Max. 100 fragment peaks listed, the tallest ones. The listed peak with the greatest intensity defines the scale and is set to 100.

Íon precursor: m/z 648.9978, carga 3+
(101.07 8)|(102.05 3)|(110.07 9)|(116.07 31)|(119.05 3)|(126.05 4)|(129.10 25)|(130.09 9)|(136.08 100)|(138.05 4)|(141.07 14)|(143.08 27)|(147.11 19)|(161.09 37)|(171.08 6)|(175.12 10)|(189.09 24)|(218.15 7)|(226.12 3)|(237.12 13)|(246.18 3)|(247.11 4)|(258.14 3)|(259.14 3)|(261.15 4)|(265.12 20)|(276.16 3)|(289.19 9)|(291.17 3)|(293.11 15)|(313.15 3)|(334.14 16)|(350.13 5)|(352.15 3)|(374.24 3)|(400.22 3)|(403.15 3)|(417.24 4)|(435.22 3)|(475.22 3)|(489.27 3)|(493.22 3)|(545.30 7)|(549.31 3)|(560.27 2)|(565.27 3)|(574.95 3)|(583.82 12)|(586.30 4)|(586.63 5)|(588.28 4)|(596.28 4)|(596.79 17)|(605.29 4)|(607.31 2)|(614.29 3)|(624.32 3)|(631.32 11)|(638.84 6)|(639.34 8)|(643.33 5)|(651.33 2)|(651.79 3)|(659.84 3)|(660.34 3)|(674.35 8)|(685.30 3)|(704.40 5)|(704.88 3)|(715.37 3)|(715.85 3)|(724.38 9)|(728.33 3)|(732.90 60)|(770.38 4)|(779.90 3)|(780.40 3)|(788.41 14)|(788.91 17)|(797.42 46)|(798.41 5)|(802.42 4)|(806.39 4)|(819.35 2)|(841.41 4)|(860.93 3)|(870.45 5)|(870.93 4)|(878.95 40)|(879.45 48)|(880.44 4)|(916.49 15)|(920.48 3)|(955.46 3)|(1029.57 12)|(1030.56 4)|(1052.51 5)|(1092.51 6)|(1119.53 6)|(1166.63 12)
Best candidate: STYEGLQHLNKEQQAAK
Match probability: 99%
Runners-up: none in contention
Matched intensity: 71%
Bond coverage: 12 of 16
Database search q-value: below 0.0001
From protein: Protein FAM81A (Fam81a, Q3UXZ6)
Organism: Mus musculus
Order not shown by the fragments: S1-T2, G5-Q7, N10-K11
Peak assignments: 101.07 = immonium Q; 102.05 = immonium E; 110.07 = immonium H; 129.10 = y1-H2O; 130.09 = y1-NH3; 136.08 = immonium Y; 143.08 = internal-AA; 147.11 = y1; 161.09 = a2; 171.08 = b2-H2O; 189.09 = b2; 218.15 = y2; 237.12 = internal-TY-CO; 247.11 = internal-TY-H2O; 258.14 = internal-KE; 265.12 = internal-TY; 289.19 = y3; 293.11 = internal-YE; 334.14 = b3-H2O; 350.13 = internal-YEG; 352.15 = b3; 400.22 = y4-NH3; 417.24 = y4; 545.30 = y5; 583.82 = y10²⁺; 638.84 = y11-H2O²⁺; 639.34 = y11-NH3²⁺; 643.33 = precursor-NH3³⁺; 674.35 = y6; 724.38 = y13-NH3²⁺; 732.90 = y13²⁺; 788.41 = y14-H2O²⁺; 788.91 = y14-NH3²⁺; 797.42 = y14²⁺; 878.95 = y15²⁺; 879.45 = y15²⁺ isotope; 916.49 = y8; 1029.57 = y9; 1166.63 = y10

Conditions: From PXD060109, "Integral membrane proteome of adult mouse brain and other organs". Species sampled: Mus musculus. Recorded for this sample: genotype: wild type; material: forebrain; extract: integral membrane fraction (carbonate-extracted); time: adult. The proteins had been digested by trypsin.